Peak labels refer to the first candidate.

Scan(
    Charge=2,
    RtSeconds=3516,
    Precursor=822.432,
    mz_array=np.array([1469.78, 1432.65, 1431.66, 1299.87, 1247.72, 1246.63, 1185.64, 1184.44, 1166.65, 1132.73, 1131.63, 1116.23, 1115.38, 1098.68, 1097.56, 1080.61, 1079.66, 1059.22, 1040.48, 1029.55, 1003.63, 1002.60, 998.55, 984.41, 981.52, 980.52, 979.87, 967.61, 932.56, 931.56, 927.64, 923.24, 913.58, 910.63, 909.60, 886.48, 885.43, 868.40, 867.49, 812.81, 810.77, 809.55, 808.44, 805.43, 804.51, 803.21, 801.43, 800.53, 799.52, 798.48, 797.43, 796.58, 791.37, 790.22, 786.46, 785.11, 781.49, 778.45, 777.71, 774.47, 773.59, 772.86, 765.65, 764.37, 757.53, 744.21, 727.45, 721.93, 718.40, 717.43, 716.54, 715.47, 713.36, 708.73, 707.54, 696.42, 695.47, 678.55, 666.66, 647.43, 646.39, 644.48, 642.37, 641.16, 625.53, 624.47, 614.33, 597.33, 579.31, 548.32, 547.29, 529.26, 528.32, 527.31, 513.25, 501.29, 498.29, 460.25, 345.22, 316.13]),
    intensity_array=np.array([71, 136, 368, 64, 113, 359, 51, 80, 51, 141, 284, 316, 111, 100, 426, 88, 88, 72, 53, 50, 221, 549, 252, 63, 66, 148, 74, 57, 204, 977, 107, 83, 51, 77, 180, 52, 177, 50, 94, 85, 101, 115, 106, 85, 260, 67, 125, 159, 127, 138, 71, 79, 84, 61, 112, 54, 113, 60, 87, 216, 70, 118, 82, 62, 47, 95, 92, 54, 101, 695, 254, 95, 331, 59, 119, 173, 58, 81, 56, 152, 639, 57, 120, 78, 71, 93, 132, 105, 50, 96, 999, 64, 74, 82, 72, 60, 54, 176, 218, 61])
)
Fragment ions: 345.22 -> y3 +AVR, 460.25 -> y4 +D, 547.29 -> y5 +S, 646.39 -> y6 +V, 717.43 -> y7 +A, 931.56 -> y9 +IT, 1002.60 -> y10 +A, 1131.63 -> y11 +E, 1246.63 -> y12 +D, 1431.66 -> y14 +GQ, 716.54 -> y14²⁺, 772.86 -> y15²⁺ +I, 513.25 -> b5, 642.37 -> b6 +E, 713.36 -> b7 +A, 998.55 -> b10 +ITA, 1097.56 -> b11 +V, 1469.78 -> b15, 913.58 -> y9-H2O, 695.47 -> b7-H2O, 696.42 -> b7-NH3, 808.44 -> b8-H2O, 980.52 -> b10-H2O, 1079.66 -> b11-H2O, 1080.61 -> b11-NH3, 1166.65 -> b12-H2O, 614.33 -> a6, 798.48 -> a8, 548.32 -> y5 M+1, 647.43 -> y6 M+1, 718.40 -> y7 M+1, 932.56 -> y9 M+1, 1003.63 -> y10 M+1, 1098.68 -> b11 M+1, 1132.73 -> y11 M+1, 1247.72 -> y12 M+1, 1432.65 -> y14 M+1
Putative peptide: VIGQDEAITAVSDAVR - very high, 99%
PTMs: none
Elemental formula: C69H118N20O26
Explained intensity: 62%
Backbone bonds with an ion: 12 of 15
Observed mass: 1642.849 Da
Order not fixed by the main ion series: G3-Q4, I8-T9, A14-V15

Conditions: The proteins were cleaved with trypsin. Fragmentation was carried out by CID, with LTQ Orbitrap Velos as the instrument. Fragment tolerance: 0.5 m/z.